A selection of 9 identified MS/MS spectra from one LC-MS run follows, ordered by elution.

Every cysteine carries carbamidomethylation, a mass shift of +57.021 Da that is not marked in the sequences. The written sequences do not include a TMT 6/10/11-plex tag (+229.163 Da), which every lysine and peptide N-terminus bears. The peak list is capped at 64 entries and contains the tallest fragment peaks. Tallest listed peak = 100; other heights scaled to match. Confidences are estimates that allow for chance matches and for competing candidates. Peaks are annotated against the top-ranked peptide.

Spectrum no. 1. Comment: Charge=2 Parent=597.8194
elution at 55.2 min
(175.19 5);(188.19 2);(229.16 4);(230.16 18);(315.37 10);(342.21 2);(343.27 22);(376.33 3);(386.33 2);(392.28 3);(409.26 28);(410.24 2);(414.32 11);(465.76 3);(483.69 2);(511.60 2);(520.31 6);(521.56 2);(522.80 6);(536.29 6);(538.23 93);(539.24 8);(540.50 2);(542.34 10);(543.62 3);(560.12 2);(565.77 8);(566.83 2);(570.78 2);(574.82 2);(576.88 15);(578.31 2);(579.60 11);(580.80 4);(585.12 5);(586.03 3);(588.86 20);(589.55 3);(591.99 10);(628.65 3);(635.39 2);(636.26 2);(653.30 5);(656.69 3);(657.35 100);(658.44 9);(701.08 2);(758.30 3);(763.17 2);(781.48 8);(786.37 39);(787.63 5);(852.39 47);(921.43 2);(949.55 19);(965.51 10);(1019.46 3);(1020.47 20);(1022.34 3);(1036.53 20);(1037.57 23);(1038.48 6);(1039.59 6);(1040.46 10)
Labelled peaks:
  657.35 b4
  538.23 y4
  852.39 y7
  786.37 b5
  409.26 y3
  343.27 b1
  1020.47 b7
  588.86 parent-H2O++
  949.55 b6
  414.32 b2
  315.37 a1
  542.34 b3
  658.44 b4 13C
  539.24 y4 13C
  781.48 y6
  520.31 y4-H2O
  175.19 y1
  653.30 y5
  229.16 y2-NH3
  392.28 y3-NH3
  410.24 y3 13C
  386.33 a2
  635.39 y5-H2O
Candidate peptides: {"IAQDEYAR": "99%"}
Mods: only the fixed ones
Calculated monoisotopic mass: 1193.6243 Da
Bond coverage: 7 of 7
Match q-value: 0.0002
Neutral mass: 1193.624 Da
Order taken from the database: none

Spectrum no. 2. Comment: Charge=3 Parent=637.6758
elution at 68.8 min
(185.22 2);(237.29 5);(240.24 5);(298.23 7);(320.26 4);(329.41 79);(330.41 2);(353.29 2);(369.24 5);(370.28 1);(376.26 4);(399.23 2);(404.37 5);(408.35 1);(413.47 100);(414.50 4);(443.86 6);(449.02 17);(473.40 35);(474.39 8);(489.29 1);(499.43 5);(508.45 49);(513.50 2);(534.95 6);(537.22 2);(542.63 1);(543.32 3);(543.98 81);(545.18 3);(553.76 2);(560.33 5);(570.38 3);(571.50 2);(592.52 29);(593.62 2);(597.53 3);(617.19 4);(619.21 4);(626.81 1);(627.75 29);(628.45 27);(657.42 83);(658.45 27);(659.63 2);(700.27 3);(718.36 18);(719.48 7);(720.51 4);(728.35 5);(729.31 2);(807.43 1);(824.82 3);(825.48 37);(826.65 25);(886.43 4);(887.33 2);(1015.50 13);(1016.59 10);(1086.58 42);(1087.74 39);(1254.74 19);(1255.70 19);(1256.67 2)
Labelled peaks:
  413.47 y6++
  657.42 y4
  543.98 b8++
  329.41 y4++
  508.45 b7++
  1086.58 b8
  825.48 y6
  473.40 y2
  592.52 b9++
  627.75 b10++
  658.45 y4 13C
  826.65 y6 13C
  1254.74 b10
  1255.70 b10 13C
  718.36 b4
  449.02 y7++
  1015.50 b7
  1016.59 b7 13C
  474.39 y2 13C
  719.48 b4 13C
  534.95 b8-H2O++
  237.29 y2++
  560.33 y3
  728.35 y5
  499.43 b7-H2O++
  376.26 y1
  886.43 b6
  617.19 b3
  543.32 y3-NH3
  597.53 y10++
  700.27 b4-H2O
  887.33 b6 13C
  513.50 y8++
  729.31 y5 13C
Candidate peptides: {"EEETPAEAPAPSPK": "99%"}
Mods: only the fixed ones
Calculated monoisotopic mass: 1910.0039 Da
Bond coverage: 10 of 13
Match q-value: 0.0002
Neutral mass: 1910.006 Da
Order taken from the database: E1-E3, P5-A6

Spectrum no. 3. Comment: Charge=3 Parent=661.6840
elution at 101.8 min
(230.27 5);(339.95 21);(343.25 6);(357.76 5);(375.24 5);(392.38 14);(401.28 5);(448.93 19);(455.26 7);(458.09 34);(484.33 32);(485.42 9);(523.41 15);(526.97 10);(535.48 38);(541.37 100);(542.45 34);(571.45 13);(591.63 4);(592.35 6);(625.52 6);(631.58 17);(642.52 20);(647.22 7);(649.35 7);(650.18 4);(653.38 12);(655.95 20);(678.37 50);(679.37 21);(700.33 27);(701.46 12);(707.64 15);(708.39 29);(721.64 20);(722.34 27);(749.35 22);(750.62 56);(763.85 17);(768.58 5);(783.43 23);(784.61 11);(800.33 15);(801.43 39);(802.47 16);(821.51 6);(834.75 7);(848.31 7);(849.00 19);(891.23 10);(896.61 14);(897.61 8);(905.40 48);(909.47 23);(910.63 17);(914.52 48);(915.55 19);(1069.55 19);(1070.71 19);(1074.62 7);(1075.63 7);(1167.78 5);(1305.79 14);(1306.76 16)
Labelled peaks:
  541.37 y5
  750.62 b11++
  678.37 y6
  905.40 b14++
  914.52 b6
  801.43 b5
  535.48 y9++
  542.45 y5 13C
  458.09 b2 or b6++
  484.33 y4
  700.33 b4
  722.34 b10++
  783.43 b5-H2O
  909.47 y8
  749.35 y7
  679.37 y6 13C
  339.95 y6++
  655.95 parent-H2O+++
  642.52 y11++
  1069.55 y9
  915.55 b6 13C
  763.85 y13++
  802.47 b5 13C
  523.41 y5-H2O
  571.45 b3
  653.38 b9++
  701.46 b4 13C
  784.61 b5-H2O 13C
  485.42 y4 13C
  455.26 y8++
  848.31 b13++
  1074.62 b7
  343.25 b1
  375.24 y7++
  401.28 b5++
  591.63 y10++
Candidate peptides: {"LDIETICCAHGPVIR": "99%"}
Mods: only the fixed ones
Calculated monoisotopic mass: 1982.0280 Da
Bond coverage: 13 of 14
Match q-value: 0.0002
Neutral mass: 1982.030 Da
Order taken from the database: P12-V13

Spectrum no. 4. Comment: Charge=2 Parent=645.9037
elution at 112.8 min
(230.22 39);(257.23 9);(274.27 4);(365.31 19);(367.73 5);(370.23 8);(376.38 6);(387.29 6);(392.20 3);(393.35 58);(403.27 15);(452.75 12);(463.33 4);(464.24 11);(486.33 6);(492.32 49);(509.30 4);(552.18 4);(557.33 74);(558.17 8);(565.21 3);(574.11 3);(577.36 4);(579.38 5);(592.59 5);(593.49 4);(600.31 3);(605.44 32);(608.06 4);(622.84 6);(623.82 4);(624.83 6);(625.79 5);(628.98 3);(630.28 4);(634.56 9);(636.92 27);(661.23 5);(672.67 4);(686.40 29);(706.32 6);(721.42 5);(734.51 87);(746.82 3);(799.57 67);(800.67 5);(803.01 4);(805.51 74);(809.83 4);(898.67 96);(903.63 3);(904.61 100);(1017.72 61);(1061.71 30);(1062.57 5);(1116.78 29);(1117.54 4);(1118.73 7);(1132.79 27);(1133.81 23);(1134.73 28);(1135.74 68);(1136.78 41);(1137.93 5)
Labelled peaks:
  904.61 b6
  898.67 y8
  734.51 b4
  805.51 b5
  557.33 y5
  799.57 y7
  1017.72 b7
  393.35 b1
  492.32 b2
  605.44 b3
  686.40 y6
  1116.78 b8
  636.92 parent-H2O++
  365.31 a1
  464.24 a2
  257.23 y2-NH3
  370.23 y3-NH3
  558.17 y5 13C
  486.33 y4
  387.29 y3
  800.67 y7 13C
  274.27 y2
  577.36 a3
Candidate peptides: {"YVIEAVIVR": "99%"}
Mods: only the fixed ones
Calculated monoisotopic mass: 1289.7910 Da
Bond coverage: 8 of 8
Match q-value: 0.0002
Neutral mass: 1289.793 Da
Order taken from the database: none

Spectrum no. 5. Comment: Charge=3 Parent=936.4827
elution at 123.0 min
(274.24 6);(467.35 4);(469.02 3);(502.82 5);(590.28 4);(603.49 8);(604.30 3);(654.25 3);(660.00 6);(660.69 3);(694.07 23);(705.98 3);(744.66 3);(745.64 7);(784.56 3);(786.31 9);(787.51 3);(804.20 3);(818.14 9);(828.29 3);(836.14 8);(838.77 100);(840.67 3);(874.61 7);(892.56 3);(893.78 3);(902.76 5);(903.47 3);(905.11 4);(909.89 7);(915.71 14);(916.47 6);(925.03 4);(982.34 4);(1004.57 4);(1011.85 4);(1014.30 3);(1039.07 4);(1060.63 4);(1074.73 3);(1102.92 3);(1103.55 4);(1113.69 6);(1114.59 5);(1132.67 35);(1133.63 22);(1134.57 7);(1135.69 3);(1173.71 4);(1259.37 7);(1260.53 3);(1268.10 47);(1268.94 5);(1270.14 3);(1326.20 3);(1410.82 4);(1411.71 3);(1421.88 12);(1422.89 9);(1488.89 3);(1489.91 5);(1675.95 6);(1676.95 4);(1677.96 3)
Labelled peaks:
  838.77 y13++
  1132.67 b9
  1133.63 b9 13C
  915.71 b7-H2O
  786.31 b6
  1675.95 y13
  1113.69 y7
  902.76 y14++
  590.28 b4
  1011.85 y16++
  1004.57 b8
  1410.82 y10
  705.98 y10++
  1411.71 y10 13C
Candidate peptides: {"DSSAPVFAQPPAPVTVACEYDK": "90%"}
Mods: only the fixed ones
Calculated monoisotopic mass: 2806.4253 Da
Bond coverage: 6 of 21
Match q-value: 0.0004
Neutral mass: 2806.426 Da
Order taken from the database: D1-A4, P5-V6, F7-A8, P10-A12, P13-T15, V16-K22

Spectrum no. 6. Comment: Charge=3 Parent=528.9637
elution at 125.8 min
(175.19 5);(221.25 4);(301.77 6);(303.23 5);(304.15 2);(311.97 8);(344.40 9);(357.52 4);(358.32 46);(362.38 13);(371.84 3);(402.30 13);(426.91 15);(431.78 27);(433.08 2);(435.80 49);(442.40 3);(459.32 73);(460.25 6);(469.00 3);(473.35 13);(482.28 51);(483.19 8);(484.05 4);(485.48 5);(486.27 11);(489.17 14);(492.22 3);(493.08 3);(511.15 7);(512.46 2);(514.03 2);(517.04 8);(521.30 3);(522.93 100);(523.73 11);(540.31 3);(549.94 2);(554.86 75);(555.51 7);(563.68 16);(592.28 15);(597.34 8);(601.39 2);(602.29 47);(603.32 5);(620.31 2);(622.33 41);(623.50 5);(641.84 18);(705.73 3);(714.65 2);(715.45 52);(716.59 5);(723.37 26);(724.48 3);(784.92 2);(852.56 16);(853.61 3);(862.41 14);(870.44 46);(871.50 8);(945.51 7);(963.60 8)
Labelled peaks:
  522.93 parent-H2O+++
  554.86 b7-H2O++
  459.32 y4
  715.45 b4
  482.28 b6++
  435.80 y7++
  602.29 b3
  358.32 b4++
  870.44 y7
  622.33 y5
  431.78 b5++
  723.37 y6
  641.84 b9++
  563.68 b7++
  426.91 y7-H2O++
  592.28 b8++
  489.17 b2
  862.41 b5
  473.35 b6-H2O++
  362.38 y6++
  402.30 y3
  963.60 b6
  311.97 y5++
  871.50 y7 13C
  945.51 b6-H2O
  460.25 y4 13C
  716.59 b4 13C
  175.19 y1
  623.50 y5 13C
  603.32 b3 13C
  303.23 y2
  724.48 y6 13C
  492.22 y8++
Candidate peptides: {"MQLIFTYGVQR": "99%"}
Mods: only the fixed ones
Calculated monoisotopic mass: 1583.8697 Da
Bond coverage: 9 of 10
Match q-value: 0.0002
Neutral mass: 1583.869 Da
Order taken from the database: M1-Q2

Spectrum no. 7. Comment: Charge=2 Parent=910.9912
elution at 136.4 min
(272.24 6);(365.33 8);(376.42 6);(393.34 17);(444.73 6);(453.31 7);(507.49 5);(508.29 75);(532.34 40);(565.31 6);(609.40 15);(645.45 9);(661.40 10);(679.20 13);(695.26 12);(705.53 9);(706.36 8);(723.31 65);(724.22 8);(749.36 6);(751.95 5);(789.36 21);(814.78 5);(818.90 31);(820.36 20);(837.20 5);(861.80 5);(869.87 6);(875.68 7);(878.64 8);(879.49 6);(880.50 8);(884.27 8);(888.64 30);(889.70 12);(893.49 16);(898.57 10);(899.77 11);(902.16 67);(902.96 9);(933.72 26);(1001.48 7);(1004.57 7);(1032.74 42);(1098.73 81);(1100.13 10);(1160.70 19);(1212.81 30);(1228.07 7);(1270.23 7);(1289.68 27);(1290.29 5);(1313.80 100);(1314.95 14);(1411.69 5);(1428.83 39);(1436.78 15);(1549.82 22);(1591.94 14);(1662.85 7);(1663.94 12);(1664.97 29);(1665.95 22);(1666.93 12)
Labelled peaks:
  1313.80 y11
  1098.73 y9
  508.29 b2
  902.16 parent-H2O++
  723.31 b4
  1032.74 b7
  532.34 y4
  1428.83 y12
  1212.81 y10
  888.64 y7
  1289.68 b9
  933.72 b6
  1549.82 b11
  789.36 y6
  820.36 b5
  1160.70 b8
  393.34 b1
  1436.78 b10
  609.40 b3
  1314.95 y11 13C
  889.70 y7 13C
  695.26 a4
  661.40 y5
  705.53 b4-H2O
  724.22 b4 13C
  365.33 a1
  1001.48 y8
  1004.57 a7
  272.24 y2
  444.73 y7++
  1411.69 y12-NH3
Candidate peptides: {"YDTNPIVQEFLPR": "99%"}
Mods: only the fixed ones
Calculated monoisotopic mass: 1819.9671 Da
Bond coverage: 11 of 12
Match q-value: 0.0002
Neutral mass: 1819.968 Da
Order taken from the database: P12-R13

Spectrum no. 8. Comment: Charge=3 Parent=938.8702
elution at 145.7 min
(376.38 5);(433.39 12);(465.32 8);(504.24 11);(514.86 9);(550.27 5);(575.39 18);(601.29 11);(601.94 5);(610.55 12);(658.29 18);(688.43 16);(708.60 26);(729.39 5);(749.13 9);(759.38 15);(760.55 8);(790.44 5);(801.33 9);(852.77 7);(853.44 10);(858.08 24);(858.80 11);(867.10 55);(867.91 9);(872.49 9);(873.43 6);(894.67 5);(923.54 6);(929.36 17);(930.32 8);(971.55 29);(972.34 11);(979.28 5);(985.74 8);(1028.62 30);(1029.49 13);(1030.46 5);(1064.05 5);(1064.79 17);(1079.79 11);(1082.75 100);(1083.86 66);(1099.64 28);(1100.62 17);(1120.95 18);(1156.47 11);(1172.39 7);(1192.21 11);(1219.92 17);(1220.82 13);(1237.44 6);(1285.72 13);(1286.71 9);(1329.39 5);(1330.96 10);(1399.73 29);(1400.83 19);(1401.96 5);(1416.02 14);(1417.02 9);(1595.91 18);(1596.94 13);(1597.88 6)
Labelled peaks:
  1082.75 y9
  1083.86 y9 13C
  867.10 b14++
  1028.62 b8 or b17++
  1399.73 b11
  1099.64 b9
  708.60 y12++
  1400.83 b11 13C
  1595.91 b13
  658.29 b4
  575.39 y4
  1120.95 b19++
  1219.92 y10
  929.36 b7
  1100.62 b9 13C
  688.43 y5
  759.38 y6
  1416.02 y12
  1220.82 y10 13C
  1596.94 b13 13C
  1285.72 b10
  610.55 y10++
  433.39 y2
  858.80 y14++
  1156.47 b20++
  504.24 y3
  1417.02 y12 13C
  749.13 b12++
  1286.71 b10 13C
  872.49 y7
  760.55 y6 13C
  985.74 y8
  930.32 b7 13C
  1172.39 y21++
  873.43 y7 13C
  376.38 y1
  729.39 b5
  1064.05 b18++
  979.28 y17++
Candidate peptides: {"LEADAEAVAWNPVHPIIAIAAGK": "99%"}
Mods: only the fixed ones
Calculated monoisotopic mass: 2813.5845 Da
Bond coverage: 19 of 22
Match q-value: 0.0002
Neutral mass: 2813.589 Da
Order taken from the database: L1-E2, A3-D4, V8-A9

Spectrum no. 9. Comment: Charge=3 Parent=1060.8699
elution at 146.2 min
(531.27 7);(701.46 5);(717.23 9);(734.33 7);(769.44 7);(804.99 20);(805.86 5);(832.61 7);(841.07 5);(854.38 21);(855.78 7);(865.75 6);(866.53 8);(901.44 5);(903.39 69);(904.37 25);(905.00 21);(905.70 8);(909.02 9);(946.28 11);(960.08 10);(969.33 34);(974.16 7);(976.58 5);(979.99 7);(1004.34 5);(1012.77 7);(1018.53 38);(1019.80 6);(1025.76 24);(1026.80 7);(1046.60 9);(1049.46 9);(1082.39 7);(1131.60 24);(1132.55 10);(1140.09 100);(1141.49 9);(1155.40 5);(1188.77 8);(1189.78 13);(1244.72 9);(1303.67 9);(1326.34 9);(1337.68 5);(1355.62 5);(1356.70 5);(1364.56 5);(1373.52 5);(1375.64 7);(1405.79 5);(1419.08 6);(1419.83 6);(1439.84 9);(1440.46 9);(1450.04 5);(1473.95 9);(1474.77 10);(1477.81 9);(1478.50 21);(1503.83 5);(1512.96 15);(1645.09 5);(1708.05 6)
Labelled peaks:
  1140.09 b19++
  903.39 y7
  1018.53 y8
  969.33 b16++
  904.37 y7 13C
  1025.76 b17++
  1131.60 y9
  905.00 b15++
  854.38 b14++
  804.99 b13++
  946.28 y25+++
  1132.55 y9 13C
  960.08 b16-H2O++
  1439.84 b24++
  1473.95 y12
  1244.72 y10
  717.23 y6
  531.27 y4
  769.44 b12++
  1082.39 b18++
  1419.08 y25++
  1708.05 b14
  1503.83 b25++
  1355.62 y11-NH3
  976.58 b7-NH3
  1356.70 y11-NH3 13C
Candidate peptides: {"DYGNTGRPNYVAAVTQLIDWGEVEQR": "99%"}
Mods: only the fixed ones
Calculated monoisotopic mass: 3179.5839 Da
Bond coverage: 13 of 25
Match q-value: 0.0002
Neutral mass: 3179.588 Da
Order taken from the database: Y2-A12, G21-E22, V23-E24

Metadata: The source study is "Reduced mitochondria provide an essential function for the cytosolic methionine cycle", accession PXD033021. The sample comes from Paratrimastix pyriformis. The study maps the subcellular proteome of the free-living anaerobic flagellate Paratrimastix pyriformis, which has reduced mitochondria, using LOPIT. Differential centrifugation fractions were TMT-labelled, pooled into one multiplex and split into high-pH reversed-phase fractions, to assign proteins to organelles including those of one-carbon folate metabolism. The sample: material: cells; tmt channels: differential centrifugation subcellular fractions (LOPIT). Enzymatic digestion was performed using trypsin. Instrument and fragmentation method: Orbitrap Fusion, CID. Fragment masses are of low resolution, good to about 0.5 m/z.